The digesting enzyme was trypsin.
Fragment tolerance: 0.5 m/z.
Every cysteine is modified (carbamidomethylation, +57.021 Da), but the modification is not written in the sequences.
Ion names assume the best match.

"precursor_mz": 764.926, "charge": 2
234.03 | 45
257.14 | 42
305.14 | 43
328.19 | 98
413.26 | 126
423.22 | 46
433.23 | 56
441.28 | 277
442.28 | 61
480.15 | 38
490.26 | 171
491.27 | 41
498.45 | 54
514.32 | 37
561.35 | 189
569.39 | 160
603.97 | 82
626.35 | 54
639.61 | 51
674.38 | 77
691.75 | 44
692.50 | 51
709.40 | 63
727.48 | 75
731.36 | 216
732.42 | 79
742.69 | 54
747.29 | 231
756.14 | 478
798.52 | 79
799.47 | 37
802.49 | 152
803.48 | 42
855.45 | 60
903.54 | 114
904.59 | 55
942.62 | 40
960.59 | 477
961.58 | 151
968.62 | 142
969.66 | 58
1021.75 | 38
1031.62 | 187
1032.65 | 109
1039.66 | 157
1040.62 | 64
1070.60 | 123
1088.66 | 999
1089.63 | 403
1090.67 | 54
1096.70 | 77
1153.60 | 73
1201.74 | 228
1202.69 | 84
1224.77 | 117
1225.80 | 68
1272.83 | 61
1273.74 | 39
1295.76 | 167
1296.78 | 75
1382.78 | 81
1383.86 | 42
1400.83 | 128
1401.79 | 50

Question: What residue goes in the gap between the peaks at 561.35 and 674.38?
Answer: The two peaks differ by 113.03; this matches leucine or isoleucine (L/I), residue mass 113.08.

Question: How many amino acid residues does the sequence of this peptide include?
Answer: A total of 19 residues.

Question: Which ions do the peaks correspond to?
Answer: 257.14: b3 | 305.14: y3 | 328.19: b4 | 413.26: a5 | 423.22: b5-H2O | 433.23: y5 | 441.28: b5 | 442.28: b5 M+1 | 490.26: y6 | 491.27: y6 M+1 | 498.45: b6 | 561.35: y7 | 569.39: b7 | 626.35: b8 | 674.38: y8 | 709.40: b9-H2O | 727.48: b9 | 731.36: y9 | 732.42: y9 M+1 | 756.14: precursor-H2O 2+ | 798.52: b10 | 799.47: b10 M+1 | 802.49: y10 | 803.48: y10 M+1 | 855.45: b11 | 903.54: y11 | 904.59: y11 M+1 | 942.62: y12-H2O | 960.59: y12 | 961.58: y12 M+1 | 968.62: b12 | 969.66: b12 M+1 | 1021.75: b13-H2O | 1031.62: y13 | 1032.65: y13 M+1 | 1039.66: b13 | 1040.62: b13 M+1 | 1070.60: y14-H2O | 1088.66: y14 | 1089.63: y14 M+1 | 1096.70: b14 | 1153.60: b15 | 1201.74: y15 | 1202.69: y15 M+1 | 1224.77: b16 | 1225.80: b16 M+1 | 1272.83: y16 | 1273.74: y16 M+1 | 1295.76: b17 | 1296.78: b17 M+1 | 1382.78: b18 | 1400.83: y18 | 1401.79: y18 M+1

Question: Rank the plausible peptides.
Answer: KGAAIGAGTAGLAGGAASK
Assignment confidence: 0.99
Not ruled out: nothing close

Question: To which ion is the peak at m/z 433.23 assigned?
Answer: m/z 433.23: y5, the last 5 residues (GAASK), charge 1+.